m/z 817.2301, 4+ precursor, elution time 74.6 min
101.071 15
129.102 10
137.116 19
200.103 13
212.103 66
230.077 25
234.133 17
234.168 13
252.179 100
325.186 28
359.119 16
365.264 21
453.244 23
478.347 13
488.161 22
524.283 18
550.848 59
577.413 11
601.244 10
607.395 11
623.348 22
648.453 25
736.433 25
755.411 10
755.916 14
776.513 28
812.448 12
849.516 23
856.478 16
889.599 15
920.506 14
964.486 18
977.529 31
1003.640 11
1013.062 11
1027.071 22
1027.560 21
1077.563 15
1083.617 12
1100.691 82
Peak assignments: 230.077 -> b2, 359.119 -> b3, 488.161 -> b4, 601.244 -> b5, 964.486 -> b8, 1077.563 -> b9, 137.116 -> y1-H2O, 101.071 -> imm. Q
Assignment: NDEELNK(+8)LLGGVTIAQGGVLPNIQAVLLPK(+8)K(+8)
Probability: 0.50
Not ruled out: NDEELNK(+8)LLGGVTIAQGGVLPNIQAVLLK(+8)PK(+8) (confidence 0.05); another sequence or form (confidence 0.45)
The order of two neighbouring residues is in doubt.

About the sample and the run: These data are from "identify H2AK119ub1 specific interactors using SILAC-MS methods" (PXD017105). Taxonomy: Homo sapiens. Enzymatic digestion was performed using trypsin. These are HCD spectra acquired on Q Exactive.